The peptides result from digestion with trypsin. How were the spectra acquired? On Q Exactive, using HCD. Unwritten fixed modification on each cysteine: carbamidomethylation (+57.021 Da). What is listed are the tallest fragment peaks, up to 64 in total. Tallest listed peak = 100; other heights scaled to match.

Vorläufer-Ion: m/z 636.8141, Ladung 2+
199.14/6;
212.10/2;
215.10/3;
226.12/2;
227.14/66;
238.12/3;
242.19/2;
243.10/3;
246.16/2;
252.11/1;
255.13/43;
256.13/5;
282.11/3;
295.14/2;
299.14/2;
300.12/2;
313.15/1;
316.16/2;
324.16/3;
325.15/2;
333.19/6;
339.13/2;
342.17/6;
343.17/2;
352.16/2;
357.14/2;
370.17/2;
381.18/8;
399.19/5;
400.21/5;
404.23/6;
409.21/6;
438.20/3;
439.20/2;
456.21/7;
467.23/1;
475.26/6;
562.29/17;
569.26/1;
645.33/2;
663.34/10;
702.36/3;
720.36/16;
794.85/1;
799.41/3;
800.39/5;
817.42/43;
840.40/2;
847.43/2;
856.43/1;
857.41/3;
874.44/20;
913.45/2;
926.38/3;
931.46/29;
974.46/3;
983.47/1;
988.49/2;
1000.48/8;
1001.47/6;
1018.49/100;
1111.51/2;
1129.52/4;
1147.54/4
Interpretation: (+26.02)-VESGGPGTSAASAR - good
Modified residues: an acetaldehyde adduct on the N-terminus
Calculated monoisotopic mass: 1271.6106 Da
Bond coverage: 12 of 13
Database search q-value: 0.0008
Protein: Multiple myeloma tumor-associated protein 2 (MMTAG2, Q9BU76)
Taxon: Homo sapiens
Measured neutral mass: 1271.614 Da
Matched peaks:
199.14/6 ?;
212.10/2 internal GGP;
215.10/3 ?;
226.12/2 ?;
227.14/66 a2;
238.12/3 ?;
242.19/2 ?;
243.10/3 ?;
246.16/2 y2;
252.11/1 ?;
255.13/43 b2;
256.13/5 ?;
282.11/3 ?;
295.14/2 ?;
299.14/2 internal SGGP;
300.12/2 ?;
313.15/1 internal GPGT;
316.16/2 y3-NH3;
324.16/3 b3-H2O;
325.15/2 ?;
333.19/6 y3;
339.13/2 ?;
342.17/6 b3;
343.17/2 ?;
352.16/2 ?;
357.14/2 ?;
370.17/2 ?;
381.18/8 b4-H2O;
399.19/5 b4;
400.21/5 y9-H2O 2+;
404.23/6 y4;
409.21/6 y9 2+;
438.20/3 b5-H2O;
439.20/2 ?;
456.21/7 b5;
467.23/1 ?;
475.26/6 y5;
562.29/17 y6;
569.26/1 ?;
645.33/2 y7-H2O;
663.34/10 y7;
702.36/3 y8-H2O;
720.36/16 y8;
794.85/1 ?;
799.41/3 y9-H2O;
800.39/5 y9-NH3;
817.42/43 y9;
840.40/2 ?;
847.43/2 ?;
856.43/1 y10-H2O;
857.41/3 y10-NH3;
874.44/20 y10;
913.45/2 y11-H2O;
926.38/3 ?;
931.46/29 y11;
974.46/3 ?;
983.47/1 ?;
988.49/2 ?;
1000.48/8 y12-H2O;
1001.47/6 y12-NH3;
1018.49/100 y12;
1111.51/2 ?;
1129.52/4 y13-H2O;
1147.54/4 y13